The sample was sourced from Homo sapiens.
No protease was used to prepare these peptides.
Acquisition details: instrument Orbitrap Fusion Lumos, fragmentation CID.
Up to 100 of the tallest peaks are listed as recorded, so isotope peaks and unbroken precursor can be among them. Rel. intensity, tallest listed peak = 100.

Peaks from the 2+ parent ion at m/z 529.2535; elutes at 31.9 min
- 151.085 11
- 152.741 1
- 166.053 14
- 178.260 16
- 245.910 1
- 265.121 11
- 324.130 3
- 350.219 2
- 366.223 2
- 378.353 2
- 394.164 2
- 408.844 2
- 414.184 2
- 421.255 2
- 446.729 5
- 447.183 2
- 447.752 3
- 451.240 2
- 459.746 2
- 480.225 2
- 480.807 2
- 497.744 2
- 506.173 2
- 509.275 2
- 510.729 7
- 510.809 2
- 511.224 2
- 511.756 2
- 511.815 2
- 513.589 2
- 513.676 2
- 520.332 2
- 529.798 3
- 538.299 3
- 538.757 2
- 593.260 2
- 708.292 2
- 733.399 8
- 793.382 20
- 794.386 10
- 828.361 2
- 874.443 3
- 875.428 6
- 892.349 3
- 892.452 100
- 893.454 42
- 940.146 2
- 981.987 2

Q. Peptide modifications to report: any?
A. Yes, oxidation on M9.

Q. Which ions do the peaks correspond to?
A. b8 (892.452), b8 iso1 (893.454), b7 (793.382), y1 (166.053), y2 (265.121), b7 iso1 (794.386), b8-NH3 (875.428), b8^2+ (446.729), b8-H2O (874.443), b3 (350.219), b4 (421.255), y3 (394.164), y6 (708.292)

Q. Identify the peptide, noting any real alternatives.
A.
#1 HVIADQEVM[Oxidation], 99%

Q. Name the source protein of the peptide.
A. Pinin (PNN, Q9H307), residues 398 to 406.

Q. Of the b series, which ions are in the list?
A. b3, b4, b7 and b8.